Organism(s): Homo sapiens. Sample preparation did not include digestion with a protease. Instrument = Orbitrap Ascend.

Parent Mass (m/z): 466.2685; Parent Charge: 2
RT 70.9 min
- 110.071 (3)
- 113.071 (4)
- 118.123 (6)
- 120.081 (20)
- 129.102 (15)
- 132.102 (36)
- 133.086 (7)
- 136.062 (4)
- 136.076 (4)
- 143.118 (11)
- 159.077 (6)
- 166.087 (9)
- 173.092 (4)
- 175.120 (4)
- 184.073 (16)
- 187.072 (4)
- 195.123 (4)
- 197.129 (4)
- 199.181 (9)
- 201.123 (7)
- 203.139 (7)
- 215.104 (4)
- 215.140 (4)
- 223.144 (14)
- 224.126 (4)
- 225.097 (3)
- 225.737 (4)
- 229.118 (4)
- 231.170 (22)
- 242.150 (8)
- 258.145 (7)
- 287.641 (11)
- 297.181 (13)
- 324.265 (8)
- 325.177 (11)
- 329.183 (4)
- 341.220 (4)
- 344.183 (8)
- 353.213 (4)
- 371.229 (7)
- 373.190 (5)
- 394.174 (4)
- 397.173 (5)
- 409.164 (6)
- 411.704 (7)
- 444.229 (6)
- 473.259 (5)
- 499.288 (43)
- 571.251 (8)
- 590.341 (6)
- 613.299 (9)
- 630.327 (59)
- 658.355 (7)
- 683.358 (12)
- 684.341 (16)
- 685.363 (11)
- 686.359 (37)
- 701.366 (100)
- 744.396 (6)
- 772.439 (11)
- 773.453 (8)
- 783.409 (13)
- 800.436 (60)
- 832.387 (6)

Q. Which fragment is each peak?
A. 132.10 -> y(1), 231.17 -> y(2), 258.15 -> b(2), 371.23 -> b(3), 499.29 -> b(4), 630.33 -> b(5), 701.37 -> b(6), 800.44 -> b(7), 613.30 -> b(5)-17, 683.36 -> b(6)-18, 684.34 -> b(6)-17, 783.41 -> b(7)-17, 772.44 -> a(7), 242.15 -> internal IQ, 373.19 -> internal IQM, 444.23 -> internal IQMA

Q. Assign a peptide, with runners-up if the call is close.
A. KEIQMAVL
Certainty: 0.99

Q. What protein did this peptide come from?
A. Proteasome assembly chaperone 2 (PSMG2, Q969U7), residues 197 to 204.

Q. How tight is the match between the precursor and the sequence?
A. m/z (calc) = 466.2677; error = +1.7 ppm.

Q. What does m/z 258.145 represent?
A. The ion observed at m/z 258.145 is b(2). It represents the first 2 residues (KE), charge 1+.

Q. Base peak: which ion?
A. The m/z 701.366 peak is b(6), meaning the first 6 residues (KEIQMA), charge 1+.